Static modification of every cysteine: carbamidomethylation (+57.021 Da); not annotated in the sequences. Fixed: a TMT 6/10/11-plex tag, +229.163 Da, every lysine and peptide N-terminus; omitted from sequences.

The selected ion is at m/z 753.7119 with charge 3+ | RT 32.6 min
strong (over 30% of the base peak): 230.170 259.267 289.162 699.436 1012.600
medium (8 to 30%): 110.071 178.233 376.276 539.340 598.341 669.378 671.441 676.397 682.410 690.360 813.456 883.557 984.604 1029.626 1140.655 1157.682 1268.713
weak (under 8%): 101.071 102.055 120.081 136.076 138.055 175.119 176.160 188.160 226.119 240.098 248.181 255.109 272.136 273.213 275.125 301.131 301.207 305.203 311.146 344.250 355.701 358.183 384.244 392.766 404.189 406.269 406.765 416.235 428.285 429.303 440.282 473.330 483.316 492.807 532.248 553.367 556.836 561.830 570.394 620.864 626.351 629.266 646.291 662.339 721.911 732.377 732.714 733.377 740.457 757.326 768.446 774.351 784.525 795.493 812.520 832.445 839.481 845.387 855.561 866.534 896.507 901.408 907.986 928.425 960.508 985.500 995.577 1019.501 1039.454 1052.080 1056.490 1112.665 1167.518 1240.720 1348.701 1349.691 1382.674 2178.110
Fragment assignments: 376.276 (y(1)), 539.340 (y(2)), 676.397 (y(3)), 813.456 (y(4)), 985.500 (y(6)), 301.207 (b(1)), 662.339 (b(4)), 733.377 (b(5)), 832.445 (b(6)), 960.508 (b(8)), 384.244 (b(2)-CH4SO), 483.316 (b(3)-CH4SO), 598.341 (b(4)-CH4SO), 669.378 (b(5)-CH4SO), 768.446 (b(6)-CH4SO), 839.481 (b(7)-CH4SO), 896.507 (b(8)-CH4SO), 1382.674 (b(13)-CH4SO), 273.213 (a(1)), 732.377 (precursor-CH4SO³⁺), 102.055 (immonium E), 110.071 (immonium H), 136.076 (immonium Y), 230.170 (intact tag), 732.714 (precursor-CH4SO³⁺+i)
Hits:
1. AM[+15.9949]VN[+0.9840]AVAGANEGDHHYK - 0.95
Mods: oxidation on M2 and deamidation on N4 | Chemical formula: C91[13C]8H153N25[15N]2O31S | Calculated mass: 2258.1156 Da | Error: -0.7 ppm | Explained intensity: 29% | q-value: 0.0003 | Protein: Proline--tRNA ligase (proS, O31755) | Observed mass: 2258.114 Da | Order not fixed by the main ion series: M2-N4, A7-G8, A9-E11, G12-D13

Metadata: Organism of origin: Bacillus subtilis PY79. Sample details: strain: PY79; material: mature spores; extract: high pH reversed-phase peptide fraction; fraction: 2. The protease here was trypsin. Mass spectrometer used: Orbitrap Fusion.